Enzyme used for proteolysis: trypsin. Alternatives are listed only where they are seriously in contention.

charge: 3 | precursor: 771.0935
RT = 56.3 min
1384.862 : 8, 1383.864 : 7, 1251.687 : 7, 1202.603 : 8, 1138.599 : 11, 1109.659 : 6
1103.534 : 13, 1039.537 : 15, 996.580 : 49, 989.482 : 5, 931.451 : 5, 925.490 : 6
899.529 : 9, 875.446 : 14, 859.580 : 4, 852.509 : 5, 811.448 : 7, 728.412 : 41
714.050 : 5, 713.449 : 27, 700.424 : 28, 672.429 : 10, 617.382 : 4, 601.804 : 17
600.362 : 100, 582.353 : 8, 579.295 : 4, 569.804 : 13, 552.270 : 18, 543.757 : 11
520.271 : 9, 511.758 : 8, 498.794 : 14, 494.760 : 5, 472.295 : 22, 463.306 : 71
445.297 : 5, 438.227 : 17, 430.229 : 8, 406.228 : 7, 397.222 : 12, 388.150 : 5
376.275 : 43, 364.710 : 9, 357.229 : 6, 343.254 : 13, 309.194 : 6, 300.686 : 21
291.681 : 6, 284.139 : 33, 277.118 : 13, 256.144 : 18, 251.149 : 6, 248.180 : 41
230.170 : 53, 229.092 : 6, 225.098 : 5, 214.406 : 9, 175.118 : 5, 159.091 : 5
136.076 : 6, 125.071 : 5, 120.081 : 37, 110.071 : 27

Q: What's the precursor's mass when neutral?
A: With 1.00728 as the proton mass, (m/z − 1.00728) × 3 = 2310.259 Da.

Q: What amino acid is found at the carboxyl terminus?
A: K, lysine.

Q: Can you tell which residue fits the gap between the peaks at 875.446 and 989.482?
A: Measured gap 114.036 versus residue mass 114.043: a match to asparagine (N).

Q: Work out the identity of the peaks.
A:
110.071,Imm-H
159.091,Imm-W
225.098,int. HS
229.092,int. NN
230.170,intact tag
251.149,int. LH
256.144,int. PW-CO
284.139,int. PW
291.681,y3-H2O^2
300.686,y3^2
343.254,b1
357.229,y4^2
376.275,y1
397.222,int. LPW
445.297,y2-H2O
463.306,y2
472.295,b2
498.794,y6^2
582.353,y3-H2O
713.449,y4
728.412,b4
811.448,b5-CH4SO
875.446,b5
899.529,y5
925.490,b6-CH4SO
989.482,b6
996.580,y6
1039.537,b7-CH4SO
1103.534,b7
1109.659,y7
1138.599,b8-CH4SO
1202.603,b8
1251.687,b9-CH4SO

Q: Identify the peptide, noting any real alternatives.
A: (tmt)-LEQQM(ox)NNVLPWLHSK(tmt), 99%

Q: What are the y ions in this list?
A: y1, y2, y3, y4, y5, y6 and y7.

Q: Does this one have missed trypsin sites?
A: Zero missed sites.